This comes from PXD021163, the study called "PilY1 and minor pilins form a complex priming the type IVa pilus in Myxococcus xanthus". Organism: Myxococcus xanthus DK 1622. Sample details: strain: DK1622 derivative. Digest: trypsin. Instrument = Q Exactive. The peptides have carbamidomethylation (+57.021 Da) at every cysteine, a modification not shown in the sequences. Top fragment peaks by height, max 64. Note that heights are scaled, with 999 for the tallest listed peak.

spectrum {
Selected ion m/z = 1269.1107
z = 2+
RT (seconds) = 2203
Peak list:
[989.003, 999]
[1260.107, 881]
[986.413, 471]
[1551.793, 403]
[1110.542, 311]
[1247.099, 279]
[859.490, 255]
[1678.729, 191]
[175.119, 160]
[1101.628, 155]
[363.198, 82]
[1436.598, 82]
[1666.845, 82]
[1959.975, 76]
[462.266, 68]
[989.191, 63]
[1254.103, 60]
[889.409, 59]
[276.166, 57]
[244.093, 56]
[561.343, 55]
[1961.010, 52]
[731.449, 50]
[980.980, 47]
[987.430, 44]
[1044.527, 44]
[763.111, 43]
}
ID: STENEPGRDYGTELEQGIVVSTR - 99%
Modifications: none
Theoretical neutral mass: 2536.2041 Da
Cleavages seen: 12 of 22
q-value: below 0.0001
Protein match: OmpA domain protein (MXAN_6246, Q1CYZ8)
Residues: 221-243
Measured neutral mass: 2536.207 Da
What each peak is:
y18++ 989.003
precursor-H2O++ 1260.107
b9 986.413
y14 1551.793
y20++ 1110.542
y8 859.490
b15 1678.729
y1 175.119
y10 1101.628
y3 363.198
b13 1436.598
y15 1666.845
y18-NH3 1959.975
y4 462.266
y2 276.166
internal EN 244.093
y5 561.343
y7 731.449
y19-H2O++ 1044.527